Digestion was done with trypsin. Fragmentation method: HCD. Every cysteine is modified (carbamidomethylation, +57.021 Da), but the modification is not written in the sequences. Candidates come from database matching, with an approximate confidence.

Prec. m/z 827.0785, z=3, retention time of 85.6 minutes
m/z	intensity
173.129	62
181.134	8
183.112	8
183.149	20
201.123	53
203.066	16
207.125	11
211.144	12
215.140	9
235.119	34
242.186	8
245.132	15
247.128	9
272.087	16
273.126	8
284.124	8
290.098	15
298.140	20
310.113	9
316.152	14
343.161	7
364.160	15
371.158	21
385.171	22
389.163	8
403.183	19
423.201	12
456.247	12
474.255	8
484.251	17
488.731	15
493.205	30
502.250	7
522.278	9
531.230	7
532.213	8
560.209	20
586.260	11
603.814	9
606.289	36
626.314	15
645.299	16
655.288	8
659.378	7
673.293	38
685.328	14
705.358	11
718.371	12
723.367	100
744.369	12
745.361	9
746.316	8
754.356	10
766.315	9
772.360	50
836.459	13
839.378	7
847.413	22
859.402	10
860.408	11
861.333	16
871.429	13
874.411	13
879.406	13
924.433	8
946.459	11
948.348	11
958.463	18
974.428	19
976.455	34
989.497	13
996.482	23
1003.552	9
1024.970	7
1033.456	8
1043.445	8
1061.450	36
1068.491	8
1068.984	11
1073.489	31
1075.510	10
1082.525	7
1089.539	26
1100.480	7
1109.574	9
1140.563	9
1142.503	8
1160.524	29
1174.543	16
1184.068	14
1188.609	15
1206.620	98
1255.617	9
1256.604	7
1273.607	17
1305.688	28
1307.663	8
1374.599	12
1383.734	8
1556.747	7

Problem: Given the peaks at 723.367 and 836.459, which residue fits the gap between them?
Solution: The match is leucine or isoleucine (L/I): gap 113.092, residue mass 113.084.

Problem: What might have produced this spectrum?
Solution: LSDSVSYGDHIVPICLPHEELV - 0.99

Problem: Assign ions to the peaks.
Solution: 723.37 y6, 1206.62 y10, 173.13 a2, 201.12 b2, 1061.45 b10, 606.29 int. PHEEL, 493.21 int. PHEE, 1305.69 y11, 996.48 y8, 385.17 b4-H2O, 298.14 b3-H2O, 403.18 b4, 1273.61 b12, 272.09 int. SDS-H2O, 1174.54 b11, 364.16 int. PHE, 290.10 int. SDS, 626.31 y5, 1188.61 y10-H2O, 316.15 b3, 836.46 y7, 989.50 y17++, 718.37 int. PICLPH, 423.20 int. GDHI, 705.36 y6-H2O, 310.11 int. GDH, 1109.57 y9, 603.81 y10++, 183.11 b2-H2O, 474.26 a5, 1033.46 a10, 1043.45 b10-H2O, 502.25 b5, 531.23 b10++

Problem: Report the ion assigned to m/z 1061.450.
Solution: The peak at m/z 1061.450 belongs to b10, i.e. the first 10 residues (LSDSVSYGDH), charge 1+.